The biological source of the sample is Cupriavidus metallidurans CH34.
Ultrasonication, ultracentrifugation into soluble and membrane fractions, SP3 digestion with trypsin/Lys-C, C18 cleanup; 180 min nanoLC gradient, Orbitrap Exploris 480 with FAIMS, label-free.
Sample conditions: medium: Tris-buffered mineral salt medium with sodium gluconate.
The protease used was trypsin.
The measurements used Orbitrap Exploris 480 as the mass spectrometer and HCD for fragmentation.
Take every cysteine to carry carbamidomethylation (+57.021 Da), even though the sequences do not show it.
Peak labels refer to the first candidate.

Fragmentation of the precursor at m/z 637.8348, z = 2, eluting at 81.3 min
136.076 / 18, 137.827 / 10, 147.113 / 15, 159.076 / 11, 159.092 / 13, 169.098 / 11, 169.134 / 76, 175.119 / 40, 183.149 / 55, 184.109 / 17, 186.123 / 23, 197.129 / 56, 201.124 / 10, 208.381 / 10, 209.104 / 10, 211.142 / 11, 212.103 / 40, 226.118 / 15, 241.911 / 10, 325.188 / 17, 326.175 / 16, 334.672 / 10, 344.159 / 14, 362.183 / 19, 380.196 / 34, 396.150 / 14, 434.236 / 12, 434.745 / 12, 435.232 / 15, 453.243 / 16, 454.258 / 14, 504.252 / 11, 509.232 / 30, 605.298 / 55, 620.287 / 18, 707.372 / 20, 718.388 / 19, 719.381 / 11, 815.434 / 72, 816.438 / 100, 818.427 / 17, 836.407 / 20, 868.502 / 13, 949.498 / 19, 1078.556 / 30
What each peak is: y1 = 147.113; y6 = 707.372; y7 = 836.407; y8 = 949.498; y9 = 1078.556; b2 = 197.129; b3 = 326.175; a2 = 169.134
Best candidate: PVELEFGQVEK
ID confidence: 99%
Modifications: none
Monoisotopic mass: 1273.6554 Da
Matched intensity: 23%
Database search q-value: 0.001
Protein: Transcription termination/antitermination protein NusG (nusG, Q1LI15)
Residues: 182-192
Residues whose order the peaks leave open: P1-V2, F6-E10